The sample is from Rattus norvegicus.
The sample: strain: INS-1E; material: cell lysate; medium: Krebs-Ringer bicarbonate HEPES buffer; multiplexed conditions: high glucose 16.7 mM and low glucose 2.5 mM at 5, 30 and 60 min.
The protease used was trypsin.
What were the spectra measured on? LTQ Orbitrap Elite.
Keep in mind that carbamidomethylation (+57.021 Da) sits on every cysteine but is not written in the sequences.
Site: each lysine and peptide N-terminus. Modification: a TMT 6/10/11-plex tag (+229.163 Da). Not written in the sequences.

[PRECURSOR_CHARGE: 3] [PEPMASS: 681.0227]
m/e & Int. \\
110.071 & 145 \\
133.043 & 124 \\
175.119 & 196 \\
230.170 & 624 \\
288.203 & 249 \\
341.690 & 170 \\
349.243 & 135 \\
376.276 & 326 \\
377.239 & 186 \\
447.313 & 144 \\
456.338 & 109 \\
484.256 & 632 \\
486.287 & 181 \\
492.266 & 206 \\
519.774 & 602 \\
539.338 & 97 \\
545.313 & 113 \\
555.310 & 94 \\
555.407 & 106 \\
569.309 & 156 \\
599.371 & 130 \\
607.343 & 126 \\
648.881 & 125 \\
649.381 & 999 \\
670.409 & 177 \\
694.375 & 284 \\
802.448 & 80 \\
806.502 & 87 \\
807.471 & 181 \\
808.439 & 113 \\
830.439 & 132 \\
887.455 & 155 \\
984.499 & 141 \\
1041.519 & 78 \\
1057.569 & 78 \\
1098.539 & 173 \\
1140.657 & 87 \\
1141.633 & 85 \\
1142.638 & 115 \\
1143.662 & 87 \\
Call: QQIACIGGPPNICLDR
Confidence: 99%
Modified residues: only the fixed ones | Molecular formula: C83[13C]4H146N25[15N]O26S2 | Theoretical neutral mass: 2040.0448 Da | Precursor mass error: +0.7 ppm | Organism: Rattus norvegicus | Neutral mass: 2040.046 Da | Order not shown by the fragments: Q1-Q2, P9-D15
Explained peaks: {"Imm-C(cam)": 133.043, "y1": 175.119, "cleaved tag": 230.170, "b2": 486.287, "b3": 599.371, "b4": 670.409, "a5": 802.448, "b5": 830.439, "y8": 984.499, "y9": 1041.519, "b8": 1057.569, "y10": 1098.539}